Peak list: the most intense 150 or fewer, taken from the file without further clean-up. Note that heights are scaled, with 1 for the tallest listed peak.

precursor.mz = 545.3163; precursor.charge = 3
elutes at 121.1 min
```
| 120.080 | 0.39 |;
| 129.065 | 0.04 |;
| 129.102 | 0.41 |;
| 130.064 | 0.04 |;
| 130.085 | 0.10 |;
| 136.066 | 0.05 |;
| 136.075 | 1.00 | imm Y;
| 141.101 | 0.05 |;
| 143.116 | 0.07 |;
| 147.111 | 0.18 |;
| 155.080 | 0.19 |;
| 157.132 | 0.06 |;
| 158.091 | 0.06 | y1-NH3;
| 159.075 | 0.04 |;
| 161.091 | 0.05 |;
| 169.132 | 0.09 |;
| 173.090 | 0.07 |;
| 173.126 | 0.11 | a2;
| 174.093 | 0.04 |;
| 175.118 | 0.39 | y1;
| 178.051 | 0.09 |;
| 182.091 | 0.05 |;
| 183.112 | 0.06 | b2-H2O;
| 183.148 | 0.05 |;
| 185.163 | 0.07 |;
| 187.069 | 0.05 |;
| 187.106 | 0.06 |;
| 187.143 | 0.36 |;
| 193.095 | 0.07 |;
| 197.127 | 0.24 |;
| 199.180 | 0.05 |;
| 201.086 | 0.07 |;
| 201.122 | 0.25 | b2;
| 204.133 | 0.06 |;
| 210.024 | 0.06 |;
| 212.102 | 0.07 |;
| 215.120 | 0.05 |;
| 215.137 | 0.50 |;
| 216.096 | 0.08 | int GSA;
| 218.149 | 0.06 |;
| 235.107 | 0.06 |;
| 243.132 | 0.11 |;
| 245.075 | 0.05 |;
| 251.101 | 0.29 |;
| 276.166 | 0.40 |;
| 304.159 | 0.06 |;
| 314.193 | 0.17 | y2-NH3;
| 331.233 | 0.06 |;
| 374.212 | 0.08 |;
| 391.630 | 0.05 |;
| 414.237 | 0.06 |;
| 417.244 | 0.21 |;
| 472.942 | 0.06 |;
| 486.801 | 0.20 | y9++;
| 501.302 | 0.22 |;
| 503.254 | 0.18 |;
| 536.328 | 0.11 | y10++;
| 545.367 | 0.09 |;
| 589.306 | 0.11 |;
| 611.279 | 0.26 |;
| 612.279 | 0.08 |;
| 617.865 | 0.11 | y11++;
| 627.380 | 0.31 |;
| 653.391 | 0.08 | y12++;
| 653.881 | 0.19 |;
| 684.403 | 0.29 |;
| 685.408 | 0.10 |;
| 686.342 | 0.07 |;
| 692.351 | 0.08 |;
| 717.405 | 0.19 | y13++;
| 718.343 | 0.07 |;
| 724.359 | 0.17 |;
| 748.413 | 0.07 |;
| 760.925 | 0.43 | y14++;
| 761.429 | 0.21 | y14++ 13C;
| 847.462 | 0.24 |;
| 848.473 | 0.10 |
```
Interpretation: ISQAYVVLGSATLRR
How sure: 99%
Alternative assignments: none in contention
Formula: C72H124N22O21; Calculated mass: 1632.9311 Da; Mass error: -2.5 ppm; Backbone bonds with an ion: 7 of 14; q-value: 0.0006; Neutral mass: 1632.927 Da; Residues the ladder does not order: V7-R14

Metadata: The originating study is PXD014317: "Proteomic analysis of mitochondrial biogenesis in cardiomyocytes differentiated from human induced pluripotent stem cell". Species in the dataset: Homo sapiens and Mus musculus. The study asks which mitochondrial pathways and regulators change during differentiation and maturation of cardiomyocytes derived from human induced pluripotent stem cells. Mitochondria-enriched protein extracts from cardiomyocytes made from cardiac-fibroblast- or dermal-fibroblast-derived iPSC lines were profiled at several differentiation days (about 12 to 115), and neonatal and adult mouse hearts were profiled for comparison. Experimental condition: material: iPSC-derived cardiomyocytes; time: day 115 of differentiation; extract: mitochondria-enriched protein extract. The digest was prepared with trypsin. The instrument used was Q Exactive.